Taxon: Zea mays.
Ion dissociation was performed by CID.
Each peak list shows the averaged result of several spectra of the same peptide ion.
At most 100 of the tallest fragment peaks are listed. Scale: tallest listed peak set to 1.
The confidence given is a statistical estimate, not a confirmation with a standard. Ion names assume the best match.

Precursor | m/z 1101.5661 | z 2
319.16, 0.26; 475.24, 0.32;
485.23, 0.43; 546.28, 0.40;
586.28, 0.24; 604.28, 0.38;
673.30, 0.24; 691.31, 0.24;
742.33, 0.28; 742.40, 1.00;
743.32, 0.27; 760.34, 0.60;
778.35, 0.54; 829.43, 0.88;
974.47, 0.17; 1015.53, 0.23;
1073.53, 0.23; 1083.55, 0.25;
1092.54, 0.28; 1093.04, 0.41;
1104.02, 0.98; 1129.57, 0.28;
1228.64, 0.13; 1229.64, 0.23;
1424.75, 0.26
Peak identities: y3 +DGK at 319.16 | y5 +GV at 475.24 | y6 +A at 546.28 | y8 +PV at 742.40 | y9 +S at 829.43 | y11 +SV at 1015.53 | y12 +N at 1129.57 | y13 +V at 1228.64 | y15 +PV at 1424.75 | b6 at 604.28 | b7 +S at 691.31 | b8 +S at 778.35 | b10 +PV at 974.47 | b11 +V at 1073.53 | b5-H2O at 485.23 | b6-H2O at 586.28 | b7-H2O at 673.30 | b8-H2O at 760.34 | p-H2O 2+ at 1092.54 | p-NH3 2+ at 1093.04
Interpretation: SQTSVTSSPVVNSVSPVAGVDGK
Estimated confidence: 99%
Modifications: none | Molecular formula: C92H156N26O36 | Monoisotopic mass: 2201.1176 Da | Matched intensity: 79% | Bonds covered: 11 of 22 | Order not shown by the fragments: S1-T6, P9-V10, S13-V14, P16-V17, G19-V20, D21-K23